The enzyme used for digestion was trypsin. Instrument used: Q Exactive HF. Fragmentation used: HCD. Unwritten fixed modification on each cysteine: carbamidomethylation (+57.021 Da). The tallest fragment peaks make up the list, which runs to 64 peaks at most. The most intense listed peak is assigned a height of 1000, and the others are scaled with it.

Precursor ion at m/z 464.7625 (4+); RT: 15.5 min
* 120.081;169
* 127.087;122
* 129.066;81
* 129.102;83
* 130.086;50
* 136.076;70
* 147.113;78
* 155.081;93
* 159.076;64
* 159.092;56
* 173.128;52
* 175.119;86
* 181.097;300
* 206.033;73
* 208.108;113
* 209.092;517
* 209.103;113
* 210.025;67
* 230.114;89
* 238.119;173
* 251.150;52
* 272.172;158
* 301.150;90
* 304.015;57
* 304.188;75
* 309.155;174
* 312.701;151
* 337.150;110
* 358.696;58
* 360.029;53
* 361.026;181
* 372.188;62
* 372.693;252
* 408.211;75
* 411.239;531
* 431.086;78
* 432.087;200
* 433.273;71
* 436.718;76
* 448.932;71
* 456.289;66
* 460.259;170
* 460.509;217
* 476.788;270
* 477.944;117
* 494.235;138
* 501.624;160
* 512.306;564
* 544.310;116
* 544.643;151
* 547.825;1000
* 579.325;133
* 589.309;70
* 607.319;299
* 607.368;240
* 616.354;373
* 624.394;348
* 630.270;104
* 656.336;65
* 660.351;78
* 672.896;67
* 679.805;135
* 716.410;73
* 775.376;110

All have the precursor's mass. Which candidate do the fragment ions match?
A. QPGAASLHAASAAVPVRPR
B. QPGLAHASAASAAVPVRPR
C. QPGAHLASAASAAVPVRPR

It's A: QPGAASLHAASAAVPVRPR.

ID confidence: confident, 99%
Fragment matches:
127.087 int(PG-CO)
129.066 int(GA)
155.081 int(PG)
159.076 int(AS)
175.119 y(1)+
208.108 b(2)-H2O+
209.092 b(2)-NH3+
209.103 int(HA)
230.114 int(AAS)
251.150 int(LH)
272.172 y(2)+
301.150 int(AASA)
304.188 y(5)-NH3++
312.701 y(5)++
337.150 b(4)-NH3+
372.693 b(8)-H2O++
408.211 b(9)-H2O++
411.239 y(12)+++
433.273 y(8)++
448.932 y(13)+++
460.259 precursor-H2O++++
460.509 precursor-NH3++++
476.788 y(9)++
477.944 y(14)+++
494.235 b(6)-H2O+
501.624 y(15)+++
512.306 y(10)++
544.310 y(17)+++
544.643 y(17)+++ isotope
547.825 y(11)++
607.319 b(7)-H2O+
607.368 y(5)-NH3+
616.354 y(12)++
624.394 y(5)+
672.896 y(13)++
716.410 y(14)++